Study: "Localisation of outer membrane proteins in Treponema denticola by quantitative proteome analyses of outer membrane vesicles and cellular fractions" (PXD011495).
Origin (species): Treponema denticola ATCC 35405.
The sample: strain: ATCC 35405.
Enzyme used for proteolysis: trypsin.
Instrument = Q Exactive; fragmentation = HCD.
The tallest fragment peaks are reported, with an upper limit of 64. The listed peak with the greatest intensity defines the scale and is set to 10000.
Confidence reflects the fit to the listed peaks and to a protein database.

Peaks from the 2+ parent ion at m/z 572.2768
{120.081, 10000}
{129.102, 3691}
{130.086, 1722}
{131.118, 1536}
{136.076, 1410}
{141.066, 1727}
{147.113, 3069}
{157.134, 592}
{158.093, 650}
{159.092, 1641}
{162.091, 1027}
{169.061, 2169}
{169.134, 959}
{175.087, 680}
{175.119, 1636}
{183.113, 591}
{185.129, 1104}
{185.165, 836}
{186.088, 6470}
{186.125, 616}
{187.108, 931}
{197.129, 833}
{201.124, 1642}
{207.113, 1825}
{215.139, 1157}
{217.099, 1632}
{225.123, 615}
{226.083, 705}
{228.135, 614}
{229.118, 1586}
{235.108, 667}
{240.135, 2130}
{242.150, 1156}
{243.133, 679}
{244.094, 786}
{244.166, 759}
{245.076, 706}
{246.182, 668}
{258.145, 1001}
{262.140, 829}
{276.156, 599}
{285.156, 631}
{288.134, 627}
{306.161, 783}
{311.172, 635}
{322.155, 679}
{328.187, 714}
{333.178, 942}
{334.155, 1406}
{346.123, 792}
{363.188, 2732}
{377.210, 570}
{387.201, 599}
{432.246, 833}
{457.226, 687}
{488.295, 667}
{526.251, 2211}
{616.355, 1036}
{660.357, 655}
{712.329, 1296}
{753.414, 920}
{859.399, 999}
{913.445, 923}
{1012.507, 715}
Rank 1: ANVFWYSEK
Probability correct: 99%
Other contenders: none
Modifications: none; Formula: C55H74N12O15; Precursor error: -0.5 ppm; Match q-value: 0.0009; From protein: UDP-N-acetylmuramoylalanine--D-glutamate ligase (murD, Q73QS3); Protein's organism: Treponema denticola; Neutral mass: 1142.539 Da; Stretches of unproven order: A1-N2
Peak assignments: 147.113 y1+, 276.156 y2+, 363.188 y3+, 526.251 y4+, 712.329 y5+, 859.399 y6+, 186.088 b2+, 285.156 b3+, 129.102 y1-H2O+, 130.086 y1-NH3+, 258.145 y2-H2O+, 169.061 b2-NH3+, 158.093 a2+, 306.161 int. FW-CO, 334.155 int. FW, 120.081 immonium F, 136.076 immonium Y, 159.092 immonium W